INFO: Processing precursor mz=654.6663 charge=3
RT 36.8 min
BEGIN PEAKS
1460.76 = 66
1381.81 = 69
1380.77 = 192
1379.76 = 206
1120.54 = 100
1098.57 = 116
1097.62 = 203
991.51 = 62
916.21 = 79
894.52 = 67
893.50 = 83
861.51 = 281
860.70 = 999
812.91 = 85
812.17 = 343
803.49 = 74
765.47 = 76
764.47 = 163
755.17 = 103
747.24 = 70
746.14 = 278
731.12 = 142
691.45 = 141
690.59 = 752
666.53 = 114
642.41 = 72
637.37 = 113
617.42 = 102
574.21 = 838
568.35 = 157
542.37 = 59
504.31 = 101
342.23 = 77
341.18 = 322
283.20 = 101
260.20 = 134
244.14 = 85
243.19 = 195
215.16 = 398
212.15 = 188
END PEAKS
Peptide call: LEPNEPGKGFEFLDEIK
Est. probability: 99%
Not ruled out: -
Calculated monoisotopic mass: 1960.9782 Da; Explained intensity: 69%; Cleavages seen: 10 of 16; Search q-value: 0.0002; Stretches of unproven order: L1-E2, P6-K8, G9-F10, D14-E15, I16-K17
Peak labels:
BEGIN PEAKS
1460.76 = 66 "?"
1381.81 = 69 "?"
1380.77 = 192 "y(12) 13C"
1379.76 = 206 "y(12)"
1120.54 = 100 "?"
1098.57 = 116 "y(9) 13C"
1097.62 = 203 "y(9)"
991.51 = 62 "?"
916.21 = 79 "y(16)-H2O++"
894.52 = 67 "?"
893.50 = 83 "y(7)"
861.51 = 281 "?"
860.70 = 999 "y(15)++"
812.91 = 85 "?"
812.17 = 343 "y(14)++"
803.49 = 74 "?"
765.47 = 76 "y(6) 13C"
764.47 = 163 "y(6)"
755.17 = 103 "y(13)++"
747.24 = 70 "?"
746.14 = 278 "y(13)-H2O++"
731.12 = 142 "?"
691.45 = 141 "?"
690.59 = 752 "y(12)++"
666.53 = 114 "?"
642.41 = 72 "?"
637.37 = 113 "?"
617.42 = 102 "y(5)"
574.21 = 838 "y(15)+++"
568.35 = 157 "?"
542.37 = 59 "?"
504.31 = 101 "y(4)"
342.23 = 77 "?"
341.18 = 322 "?"
283.20 = 101 "?"
260.20 = 134 "y(2)"
244.14 = 85 "?"
243.19 = 195 "b(2)"
215.16 = 398 "a(2)"
212.15 = 188 "?"
END PEAKS

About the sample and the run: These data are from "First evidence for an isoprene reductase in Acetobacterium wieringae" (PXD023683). Recorded for this sample: organism: enrichment culture (Acetobacterium wieringae and Comamonas sp.); material: cells; medium: H2/bicarbonate minimal medium; treatment: no isoprene; time: 10 days. Cleaved with trypsin. Instrument: Orbitrap Fusion Lumos (fragmentation by HCD). Expect fragment mass errors of up to 0.5 m/z.